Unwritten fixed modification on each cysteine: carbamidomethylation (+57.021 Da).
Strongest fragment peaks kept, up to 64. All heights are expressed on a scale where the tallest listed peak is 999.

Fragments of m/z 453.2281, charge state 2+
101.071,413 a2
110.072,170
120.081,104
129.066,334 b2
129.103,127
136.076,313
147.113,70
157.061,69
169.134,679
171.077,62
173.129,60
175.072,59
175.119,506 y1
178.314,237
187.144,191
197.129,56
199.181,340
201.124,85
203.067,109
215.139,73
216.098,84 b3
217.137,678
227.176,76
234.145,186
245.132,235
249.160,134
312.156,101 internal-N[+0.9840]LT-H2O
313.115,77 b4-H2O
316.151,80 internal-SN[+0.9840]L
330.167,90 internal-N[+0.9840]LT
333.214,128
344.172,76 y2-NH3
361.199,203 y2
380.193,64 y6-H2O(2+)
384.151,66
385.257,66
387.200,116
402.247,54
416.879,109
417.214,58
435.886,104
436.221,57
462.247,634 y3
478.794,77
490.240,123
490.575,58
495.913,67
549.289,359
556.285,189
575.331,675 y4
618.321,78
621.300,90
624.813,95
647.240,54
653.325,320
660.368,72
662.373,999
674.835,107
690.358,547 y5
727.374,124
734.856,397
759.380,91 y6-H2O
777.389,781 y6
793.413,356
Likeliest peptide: GASN[+0.9840]LTWR - 0.99
Elemental formula: C39H60N12O13
Matched intensity: 36%
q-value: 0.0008
Order not shown by the fragments: G1-A2

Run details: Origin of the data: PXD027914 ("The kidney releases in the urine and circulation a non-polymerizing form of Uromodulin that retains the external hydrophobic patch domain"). Origin (species): Homo sapiens. Sample details: method: Orbitrap Fusion Lumos, trypsin digest, EThcD. The digesting enzyme was trypsin. Fragmentation = HCD.